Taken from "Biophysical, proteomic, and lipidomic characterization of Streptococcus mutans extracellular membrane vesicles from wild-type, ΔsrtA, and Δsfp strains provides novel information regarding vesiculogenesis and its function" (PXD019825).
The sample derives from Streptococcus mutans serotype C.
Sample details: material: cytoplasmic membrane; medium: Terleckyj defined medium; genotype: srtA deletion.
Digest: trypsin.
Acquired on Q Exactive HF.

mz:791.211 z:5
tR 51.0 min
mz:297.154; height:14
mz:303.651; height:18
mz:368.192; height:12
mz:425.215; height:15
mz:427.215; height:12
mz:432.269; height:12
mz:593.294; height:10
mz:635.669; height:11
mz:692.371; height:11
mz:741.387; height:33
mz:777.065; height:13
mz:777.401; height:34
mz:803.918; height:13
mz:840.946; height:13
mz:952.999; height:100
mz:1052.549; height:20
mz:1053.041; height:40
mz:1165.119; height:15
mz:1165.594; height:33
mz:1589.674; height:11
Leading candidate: LNQKEQPTVEAAATAAPQAQPQTVEQVTHPAAVDTRR [60%]
Fragment matches: y17 2+ at 953.00, y21 3+ isotope at 777.40, b6 at 741.39, y19 2+ at 1052.55, internal PQAQ at 425.22, internal APQ at 297.15, y21 3+ at 777.07, y3 at 432.27, internal AAPQ at 368.19, internal PTVE at 427.22, y17 3+ at 635.67